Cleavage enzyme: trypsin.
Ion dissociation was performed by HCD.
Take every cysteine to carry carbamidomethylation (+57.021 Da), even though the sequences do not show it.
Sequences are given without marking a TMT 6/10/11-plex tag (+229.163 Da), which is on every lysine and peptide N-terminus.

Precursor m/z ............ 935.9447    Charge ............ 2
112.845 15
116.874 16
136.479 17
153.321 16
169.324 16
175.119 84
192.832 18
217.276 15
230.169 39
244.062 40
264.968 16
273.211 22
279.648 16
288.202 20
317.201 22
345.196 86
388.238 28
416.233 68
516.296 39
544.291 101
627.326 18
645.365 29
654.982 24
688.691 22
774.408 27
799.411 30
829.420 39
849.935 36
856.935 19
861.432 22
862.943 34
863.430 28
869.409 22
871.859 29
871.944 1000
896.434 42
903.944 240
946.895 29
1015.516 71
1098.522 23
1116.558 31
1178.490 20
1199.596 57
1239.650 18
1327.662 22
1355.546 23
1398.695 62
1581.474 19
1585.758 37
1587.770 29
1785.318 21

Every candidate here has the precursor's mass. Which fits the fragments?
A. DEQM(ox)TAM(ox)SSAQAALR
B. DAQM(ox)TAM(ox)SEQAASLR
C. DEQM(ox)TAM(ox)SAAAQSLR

B fits best. Ion types: b and y; matched: 3 for A, 8 for B and 4 for C.

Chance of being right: 0.99
Fragment matches: 175.119: y1, 288.202: y2, 645.365: y6, 774.408: y7, 861.432: y8, 345.196: b1, 416.233: b2, 544.291: b3, 1015.516: y10-CH4SO, 1116.558: y11-CH4SO, 627.326: b4-CH4SO, 799.411: b6-CH4SO, 317.201: a1, 388.238: a2, 516.296: a3, 903.944: prec-CH4SO(2+), 230.169: tag ion